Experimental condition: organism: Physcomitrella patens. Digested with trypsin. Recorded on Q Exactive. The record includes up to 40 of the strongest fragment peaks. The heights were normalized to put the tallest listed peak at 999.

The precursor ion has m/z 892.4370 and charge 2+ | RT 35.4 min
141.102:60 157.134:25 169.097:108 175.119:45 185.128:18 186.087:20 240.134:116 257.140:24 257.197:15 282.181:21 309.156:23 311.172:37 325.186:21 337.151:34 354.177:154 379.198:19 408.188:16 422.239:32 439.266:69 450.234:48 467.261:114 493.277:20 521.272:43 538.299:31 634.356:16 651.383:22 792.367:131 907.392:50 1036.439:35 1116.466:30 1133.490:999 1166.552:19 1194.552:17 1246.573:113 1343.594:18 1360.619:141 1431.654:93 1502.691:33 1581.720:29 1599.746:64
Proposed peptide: ALPAANLPEDC[Carbamidomethyl]NTIER, confident
PTMs: carbamidomethylation on C11
Molecular formula: C74H122N22O27S
Monoisotopic mass: 1782.8570 Da
Error: +1.3 ppm
Intensity explained: 87%
Bond coverage: 10 of 15
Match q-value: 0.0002
Precursor neutral mass: 1782.859 Da
Residues whose order the peaks leave open: A1-L2, C11-E15
Peak identities:
141.102 60 PA-CO internal
157.134 25 a2
169.097 108 PA internal
175.119 45 y1
185.128 18 b2
186.087 20 AN internal
240.134 116 PAA internal
257.140 24 n/a
257.197 15 n/a
282.181 21 b3
309.156 23 n/a
311.172 37 n/a
325.186 21 NLP internal
337.151 34 n/a
354.177 154 PAAN internal
379.198 19 n/a
408.188 16 n/a
422.239 32 n/a
439.266 69 n/a
450.234 48 n/a
467.261 114 PAANL internal
493.277 20 n/a
521.272 43 b6-NH3
538.299 31 b6
634.356 16 b7-NH3
651.383 22 b7
792.367 131 y6
907.392 50 y7
1036.439 35 y8
1116.466 30 y9-NH3
1133.490 999 y9
1166.552 19 n/a
1194.552 17 n/a
1246.573 113 y10
1343.594 18 y11-NH3
1360.619 141 y11
1431.654 93 y12
1502.691 33 y13
1581.720 29 y14-H2O
1599.746 64 y14